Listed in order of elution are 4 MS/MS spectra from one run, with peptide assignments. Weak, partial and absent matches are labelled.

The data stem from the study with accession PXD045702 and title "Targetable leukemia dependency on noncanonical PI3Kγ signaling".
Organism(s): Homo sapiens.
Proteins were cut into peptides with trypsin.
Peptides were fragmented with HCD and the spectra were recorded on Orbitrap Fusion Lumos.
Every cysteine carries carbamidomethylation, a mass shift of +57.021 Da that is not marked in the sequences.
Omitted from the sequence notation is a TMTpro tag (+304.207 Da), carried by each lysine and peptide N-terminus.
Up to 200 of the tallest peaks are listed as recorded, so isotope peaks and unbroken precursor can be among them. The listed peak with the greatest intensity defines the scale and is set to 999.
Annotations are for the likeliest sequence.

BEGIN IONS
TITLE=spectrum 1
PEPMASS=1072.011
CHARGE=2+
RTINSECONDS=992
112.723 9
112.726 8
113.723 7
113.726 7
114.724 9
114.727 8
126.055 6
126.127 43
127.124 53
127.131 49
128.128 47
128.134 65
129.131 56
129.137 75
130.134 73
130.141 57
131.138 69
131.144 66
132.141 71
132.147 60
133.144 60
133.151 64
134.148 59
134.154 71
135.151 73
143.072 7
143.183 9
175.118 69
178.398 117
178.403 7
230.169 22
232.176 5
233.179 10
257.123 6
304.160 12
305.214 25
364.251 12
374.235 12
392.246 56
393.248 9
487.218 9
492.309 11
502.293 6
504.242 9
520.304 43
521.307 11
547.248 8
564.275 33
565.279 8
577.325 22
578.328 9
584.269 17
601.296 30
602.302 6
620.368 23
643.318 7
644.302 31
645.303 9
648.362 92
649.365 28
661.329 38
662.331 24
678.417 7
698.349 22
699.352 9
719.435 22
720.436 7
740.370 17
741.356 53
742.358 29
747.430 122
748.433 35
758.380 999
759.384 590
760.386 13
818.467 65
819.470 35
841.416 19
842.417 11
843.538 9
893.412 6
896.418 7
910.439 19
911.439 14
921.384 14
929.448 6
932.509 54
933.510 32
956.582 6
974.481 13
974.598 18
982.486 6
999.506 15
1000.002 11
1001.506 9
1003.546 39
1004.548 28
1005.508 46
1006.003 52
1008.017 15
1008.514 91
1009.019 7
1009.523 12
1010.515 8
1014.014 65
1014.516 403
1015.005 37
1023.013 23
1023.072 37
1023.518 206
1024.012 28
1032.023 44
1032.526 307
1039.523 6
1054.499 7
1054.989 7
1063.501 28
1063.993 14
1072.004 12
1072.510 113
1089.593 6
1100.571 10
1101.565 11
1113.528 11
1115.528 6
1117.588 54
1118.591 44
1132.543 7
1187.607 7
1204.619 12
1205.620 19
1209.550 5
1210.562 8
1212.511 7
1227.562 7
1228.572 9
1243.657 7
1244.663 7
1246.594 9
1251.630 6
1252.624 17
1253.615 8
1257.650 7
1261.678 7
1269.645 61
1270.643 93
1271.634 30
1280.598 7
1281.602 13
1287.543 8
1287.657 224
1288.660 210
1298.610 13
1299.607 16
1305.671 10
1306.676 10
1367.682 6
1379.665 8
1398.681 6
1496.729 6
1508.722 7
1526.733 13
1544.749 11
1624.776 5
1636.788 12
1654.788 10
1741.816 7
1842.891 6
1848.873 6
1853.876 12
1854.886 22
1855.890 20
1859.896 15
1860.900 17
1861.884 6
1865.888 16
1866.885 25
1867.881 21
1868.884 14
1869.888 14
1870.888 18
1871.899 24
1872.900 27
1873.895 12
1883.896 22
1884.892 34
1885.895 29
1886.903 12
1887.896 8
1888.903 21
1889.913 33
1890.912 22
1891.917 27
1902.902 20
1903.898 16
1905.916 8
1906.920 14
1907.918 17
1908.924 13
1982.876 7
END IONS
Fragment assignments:
  126.127 reporter
  127.124 reporter
  127.131 reporter
  128.128 reporter
  128.134 reporter
  129.131 reporter
  129.137 reporter
  130.134 reporter
  130.141 reporter
  131.138 reporter
  131.144 reporter
  132.141 reporter
  132.147 reporter
  133.144 reporter
  133.151 reporter
  134.148 reporter
  134.154 reporter
  135.151 reporter
  175.118 y1
  257.123 int. QGA
  304.160 y2
  305.214 whole tag
  364.251 a1
  392.246 b1
  393.248 b1 M+1
  487.218 int. PPYE
  492.309 a2
  502.293 b2-H2O
  520.304 b2
  521.307 b2 M+1
  547.248 y4-NH3
  564.275 y4
  565.279 y4 M+1
  577.325 b3
  578.328 b3 M+1
  584.269 int. PPPYE
  620.368 a4
  643.318 y5-H2O
  644.302 y5-NH3
  645.303 y5-NH3 M+1
  648.362 b4
  649.365 b4 M+1
  661.329 y5
  662.331 y5 M+1
  719.435 a5
  720.436 a5 M+1
  740.370 y6-H2O
  741.356 y6-NH3
  742.358 y6-NH3 M+1
  747.430 b5
  748.433 b5 M+1
  758.380 y6
  759.384 y6 M+1
  760.386 y6 M+2
  818.467 b6
  819.470 b6 M+1
  841.416 y7-H3PO4
  842.417 y7-H3PO4 M+1
  921.384 y7-H2O
  932.509 b7
  933.510 b7 M+1
  1003.546 b8
  1004.548 b8 M+1
  1023.013 p-H3PO4++
  1063.501 p-NH3++
  1063.993 p-NH3++ M+1
  1072.004 p++
  1089.593 a9
  1100.571 b9-NH3
  1101.565 b9-NH3 M+1
  1113.528 y10-H3PO4
  1117.588 b9
  1118.591 b9 M+1
  1204.619 b10
  1227.562 y11-H3PO4
  1228.572 y11-H3PO4 M+1
  1287.657 b11-H3PO4
  1288.660 b11-H3PO4 M+1
  1298.610 y12-H3PO4
  1299.607 y12-H3PO4 M+1
Interpretation: SQGAVANANST(ph)PPPYER, firm
Molecular formula: C82[13C]7H141N24[15N]2O33P; Organism: Homo sapiens

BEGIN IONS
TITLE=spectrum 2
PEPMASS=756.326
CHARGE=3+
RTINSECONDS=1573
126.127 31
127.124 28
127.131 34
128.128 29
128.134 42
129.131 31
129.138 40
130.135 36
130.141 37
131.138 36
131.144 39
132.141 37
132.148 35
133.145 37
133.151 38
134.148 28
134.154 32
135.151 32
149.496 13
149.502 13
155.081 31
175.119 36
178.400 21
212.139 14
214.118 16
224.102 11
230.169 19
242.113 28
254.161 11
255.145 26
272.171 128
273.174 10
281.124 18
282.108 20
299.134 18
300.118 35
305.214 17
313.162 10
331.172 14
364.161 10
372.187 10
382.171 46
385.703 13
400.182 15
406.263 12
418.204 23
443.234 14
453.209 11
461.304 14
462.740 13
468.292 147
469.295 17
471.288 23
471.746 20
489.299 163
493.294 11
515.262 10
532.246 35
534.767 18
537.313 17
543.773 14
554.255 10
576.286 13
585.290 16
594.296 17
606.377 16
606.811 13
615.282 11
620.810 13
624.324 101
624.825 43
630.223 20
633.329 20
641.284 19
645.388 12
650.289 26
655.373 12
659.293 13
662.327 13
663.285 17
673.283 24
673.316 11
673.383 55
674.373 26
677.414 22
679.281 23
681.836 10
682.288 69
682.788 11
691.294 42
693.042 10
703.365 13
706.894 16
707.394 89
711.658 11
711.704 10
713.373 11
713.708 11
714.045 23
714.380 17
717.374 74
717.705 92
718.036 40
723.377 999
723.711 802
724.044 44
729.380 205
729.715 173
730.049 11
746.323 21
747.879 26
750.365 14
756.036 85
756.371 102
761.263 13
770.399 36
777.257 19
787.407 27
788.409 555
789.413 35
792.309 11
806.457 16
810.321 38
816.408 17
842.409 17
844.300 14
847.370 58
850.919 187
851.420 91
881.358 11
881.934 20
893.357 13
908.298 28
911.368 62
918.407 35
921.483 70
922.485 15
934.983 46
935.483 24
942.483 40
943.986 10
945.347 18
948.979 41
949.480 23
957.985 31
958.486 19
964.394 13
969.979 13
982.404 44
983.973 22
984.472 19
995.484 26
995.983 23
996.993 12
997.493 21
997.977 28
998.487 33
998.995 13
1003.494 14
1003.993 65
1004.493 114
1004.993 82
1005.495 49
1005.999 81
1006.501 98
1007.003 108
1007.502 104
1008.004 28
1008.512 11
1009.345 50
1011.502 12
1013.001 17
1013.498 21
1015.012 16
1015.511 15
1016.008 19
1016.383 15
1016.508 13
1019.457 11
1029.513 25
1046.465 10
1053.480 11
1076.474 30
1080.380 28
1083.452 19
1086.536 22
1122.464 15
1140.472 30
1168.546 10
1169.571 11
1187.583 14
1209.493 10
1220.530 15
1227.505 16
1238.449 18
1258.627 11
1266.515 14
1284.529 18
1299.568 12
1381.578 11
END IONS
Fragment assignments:
  126.127 reporter
  127.124 reporter
  127.131 reporter
  128.128 reporter
  128.134 reporter
  129.131 reporter
  129.138 reporter
  130.135 reporter
  130.141 reporter
  131.138 reporter
  131.144 reporter
  132.141 reporter
  132.148 reporter
  133.145 reporter
  133.151 reporter
  134.148 reporter
  134.154 reporter
  135.151 reporter
  175.119 y1
  224.102 int. PGS-H2O
  242.113 int. PGS
  282.108 int. PSD-H2O
  299.134 int. PGSG
  300.118 int. PSD
  305.214 whole tag
  331.172 y3-H3PO4
  400.182 int. PGSGT
  418.204 y4-H3PO4
  461.304 a2
  471.288 b2-H2O
  489.299 b2
  532.246 y5-H3PO4
  630.223 y5
  645.388 a4
  655.373 b4-H2O
  673.383 b4
  679.281 y6-H3PO4
  691.294 y14-H3PO4++
  770.399 b5-H2O
  777.257 y6
  788.409 b5
  789.413 b5 M+1
  810.321 y7-H3PO4
  844.300 y7-CH4SO
  908.298 y7
  911.368 y8-H3PO4
  942.483 b7
  945.347 y8-CH4SO
  982.404 y9-H3PO4
  1009.345 y8
  1011.502 b8-H2O
  1016.383 y9-CH4SO
  1029.513 b8
  1080.380 y9
  1083.452 y10-H3PO4
  1086.536 b9
  1140.472 y11-H3PO4
  1169.571 b10-H2O
  1187.583 b10
  1227.505 y12-H3PO4
  1238.449 y11
  1258.627 b11
  1284.529 y13-H3PO4
  1381.578 y14-H3PO4
Interpretation: PSPSDPGSGTATMM(ox)NSS(ph)SR, tentative; else PSPSDPGSGTATMM(ox)NSSS(ph)R, speculative; else PSPSDPGSGTATMM(ox)NS(ph)SSR, speculative
Organism: Homo sapiens

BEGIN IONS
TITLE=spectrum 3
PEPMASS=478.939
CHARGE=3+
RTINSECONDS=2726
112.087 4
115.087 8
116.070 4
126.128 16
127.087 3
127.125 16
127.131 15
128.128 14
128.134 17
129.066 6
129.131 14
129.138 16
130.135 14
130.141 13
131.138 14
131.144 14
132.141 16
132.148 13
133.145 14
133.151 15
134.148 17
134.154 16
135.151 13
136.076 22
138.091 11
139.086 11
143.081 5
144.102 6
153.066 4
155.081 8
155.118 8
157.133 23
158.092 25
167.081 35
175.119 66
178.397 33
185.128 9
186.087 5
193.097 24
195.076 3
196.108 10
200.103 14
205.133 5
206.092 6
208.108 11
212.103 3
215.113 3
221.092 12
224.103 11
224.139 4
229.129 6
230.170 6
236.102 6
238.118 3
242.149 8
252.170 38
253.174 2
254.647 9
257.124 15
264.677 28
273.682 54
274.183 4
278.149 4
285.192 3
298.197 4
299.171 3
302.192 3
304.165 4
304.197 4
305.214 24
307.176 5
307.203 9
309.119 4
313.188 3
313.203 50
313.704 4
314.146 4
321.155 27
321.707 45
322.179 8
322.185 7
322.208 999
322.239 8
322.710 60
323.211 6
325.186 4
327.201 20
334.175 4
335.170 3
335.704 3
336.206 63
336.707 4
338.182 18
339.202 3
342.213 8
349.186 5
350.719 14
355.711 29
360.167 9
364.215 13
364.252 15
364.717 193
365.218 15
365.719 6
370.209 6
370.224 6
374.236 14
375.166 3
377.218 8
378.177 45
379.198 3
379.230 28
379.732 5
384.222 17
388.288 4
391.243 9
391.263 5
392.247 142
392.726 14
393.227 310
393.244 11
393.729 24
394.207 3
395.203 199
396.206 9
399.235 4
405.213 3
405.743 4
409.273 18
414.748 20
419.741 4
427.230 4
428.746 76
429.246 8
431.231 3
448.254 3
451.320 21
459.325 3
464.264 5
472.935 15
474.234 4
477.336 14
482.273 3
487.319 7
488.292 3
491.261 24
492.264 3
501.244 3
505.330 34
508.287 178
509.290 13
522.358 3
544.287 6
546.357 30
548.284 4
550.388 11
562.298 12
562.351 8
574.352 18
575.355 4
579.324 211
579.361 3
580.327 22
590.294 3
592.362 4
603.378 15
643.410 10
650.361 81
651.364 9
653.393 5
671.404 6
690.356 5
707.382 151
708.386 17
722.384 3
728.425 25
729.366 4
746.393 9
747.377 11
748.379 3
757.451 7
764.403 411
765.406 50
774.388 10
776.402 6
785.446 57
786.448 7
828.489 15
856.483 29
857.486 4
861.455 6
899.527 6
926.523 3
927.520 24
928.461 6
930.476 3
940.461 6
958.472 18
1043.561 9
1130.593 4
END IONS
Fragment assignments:
  112.087 imm R-NH3
  115.087 int. AA-CO
  126.128 reporter
  127.087 int. PG-CO
  127.125 reporter
  127.131 reporter
  128.128 reporter
  128.134 reporter
  129.066 int. GA
  129.131 reporter
  129.138 reporter
  130.135 reporter
  130.141 reporter
  131.138 reporter
  131.144 reporter
  132.141 reporter
  132.148 reporter
  133.145 reporter
  133.151 reporter
  134.148 reporter
  134.154 reporter
  135.151 reporter
  136.076 imm Y
  139.086 int. S(-h2o)P-CO
  143.081 int. AA
  155.081 int. PG
  157.133 int. AL-CO
  158.092 y1-NH3
  167.081 int. S(-h2o)P
  175.119 y1
  185.128 int. AL
  186.087 int. GGA
  193.097 int. GY-CO
  200.103 int. GAA
  206.092 int. S(-h2o)PG-H2O
  212.103 int. PGG
  221.092 int. GY
  224.103 int. S(-h2o)PG
  242.149 int. ALG
  254.647 y4++
  257.124 int. GGAA
  305.214 whole tag
  313.188 int. GAAL
  321.155 y2-NH3
  334.175 int. LGY
  338.182 y2
  364.252 a1
  378.177 y3-NH3
  392.247 b1
  395.203 y3
  396.206 y3 M+1
  405.213 int. ALGY
  431.231 y9++
  472.935 p-H2O+++
  477.336 a2
  487.319 b2-H2O
  491.261 y4-NH3
  492.264 y4-NH3 M+1
  505.330 b2
  508.287 y4
  509.290 y4 M+1
  546.357 a3
  562.298 y5-NH3
  574.352 b3
  575.355 b3 M+1
  579.324 y5
  580.327 y5 M+1
  643.410 a4
  650.361 y6
  651.364 y6 M+1
  653.393 b4-H2O
  671.404 b4
  690.356 y7-NH3
  707.382 y7
  708.386 y7 M+1
  728.425 b5
  747.377 y8-NH3
  748.379 y8-NH3 M+1
  757.451 a6
  764.403 y8
  765.406 y8 M+1
  785.446 b6
  786.448 b6 M+1
  828.489 a7
  856.483 b7
  857.486 b7 M+1
  861.455 y9
  899.527 a8
  927.520 b8
  930.476 y10
  1043.561 y11
Interpretation: SLS(-h2o)PGGAALGYR, good
Molecular formula: C58[13C]7H104N16[15N]2O18; Organism: Homo sapiens

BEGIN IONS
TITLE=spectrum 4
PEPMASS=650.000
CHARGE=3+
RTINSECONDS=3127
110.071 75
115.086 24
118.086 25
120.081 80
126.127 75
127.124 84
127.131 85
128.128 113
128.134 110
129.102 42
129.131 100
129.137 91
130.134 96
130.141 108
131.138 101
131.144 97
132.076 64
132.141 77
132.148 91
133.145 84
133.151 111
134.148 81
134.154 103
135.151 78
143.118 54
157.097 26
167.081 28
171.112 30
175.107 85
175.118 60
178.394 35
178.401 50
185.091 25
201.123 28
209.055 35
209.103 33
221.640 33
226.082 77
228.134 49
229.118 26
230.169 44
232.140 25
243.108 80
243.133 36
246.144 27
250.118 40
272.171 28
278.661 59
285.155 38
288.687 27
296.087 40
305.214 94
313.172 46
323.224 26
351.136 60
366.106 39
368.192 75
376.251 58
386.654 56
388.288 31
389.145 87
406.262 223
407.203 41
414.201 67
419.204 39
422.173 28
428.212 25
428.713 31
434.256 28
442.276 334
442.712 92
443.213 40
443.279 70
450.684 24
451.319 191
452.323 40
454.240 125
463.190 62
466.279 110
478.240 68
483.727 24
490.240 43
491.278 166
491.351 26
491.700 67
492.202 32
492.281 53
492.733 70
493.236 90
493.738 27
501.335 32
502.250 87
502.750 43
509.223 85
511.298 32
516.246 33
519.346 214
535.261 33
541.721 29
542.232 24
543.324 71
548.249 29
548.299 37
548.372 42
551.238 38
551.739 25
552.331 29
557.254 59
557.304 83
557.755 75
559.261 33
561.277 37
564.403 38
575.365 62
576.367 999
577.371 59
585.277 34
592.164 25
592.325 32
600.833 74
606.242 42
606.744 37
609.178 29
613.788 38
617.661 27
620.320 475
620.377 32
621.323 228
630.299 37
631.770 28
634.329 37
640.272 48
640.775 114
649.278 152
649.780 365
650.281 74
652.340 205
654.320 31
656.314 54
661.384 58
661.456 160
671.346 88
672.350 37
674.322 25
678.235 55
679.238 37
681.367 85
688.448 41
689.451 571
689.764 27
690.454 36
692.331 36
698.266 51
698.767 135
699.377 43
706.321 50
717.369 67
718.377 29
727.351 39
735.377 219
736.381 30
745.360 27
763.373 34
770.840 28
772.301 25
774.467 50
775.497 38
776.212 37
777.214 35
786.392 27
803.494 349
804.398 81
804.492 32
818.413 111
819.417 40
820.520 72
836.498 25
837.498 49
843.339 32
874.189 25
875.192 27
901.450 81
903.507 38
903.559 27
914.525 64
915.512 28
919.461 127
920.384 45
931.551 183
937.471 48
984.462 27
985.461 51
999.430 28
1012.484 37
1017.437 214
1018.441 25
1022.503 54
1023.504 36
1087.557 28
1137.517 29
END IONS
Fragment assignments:
  110.071 imm H
  118.086 y1
  126.127 reporter
  127.124 reporter
  127.131 reporter
  128.128 reporter
  128.134 reporter
  129.131 reporter
  129.137 reporter
  130.134 reporter
  130.141 reporter
  131.138 reporter
  131.144 reporter
  132.141 reporter
  132.148 reporter
  133.145 reporter
  133.151 reporter
  134.148 reporter
  134.154 reporter
  135.151 reporter
  143.118 int. IG-CO
  157.097 y2-H2O
  167.081 int. PS-H2O
  171.112 int. IG
  175.107 y2
  185.091 int. PS
  209.103 int. HA
  228.134 y3-H2O
  243.108 int. NQ
  246.144 y3
  285.155 int. GLN
  305.214 whole tag
  366.106 int. PST(ph)
  368.192 y8-H3PO4++
  406.262 b1
  407.203 int. PTHA
  454.240 y5
  478.240 int. PTHAA
  491.351 a2
  501.335 b2-H2O
  509.223 y10++
  519.346 b2
  535.261 int. PTHAAG
  548.372 a3
  576.367 b3
  577.371 b3 M+1
  634.329 y7-H2O
  652.340 y7
  661.456 a4
  689.451 b4
  690.454 b4 M+1
  706.321 y14-H2O++
  735.377 y8-H3PO4
  736.381 y8-H3PO4 M+1
  775.497 a5
  803.494 b5
  804.492 b5 M+1
  903.559 a6
  914.525 b6-NH3
  919.461 y10-H3PO4
  920.384 y9
  931.551 b6
  999.430 y10-H2O
  1017.437 y10
  1018.441 y10 M+1
Interpretation: TIGLNQPST(ph)PTHAAGV, firm
Molecular formula: C75[13C]7H136N21[15N]2O29P; Organism: Homo sapiens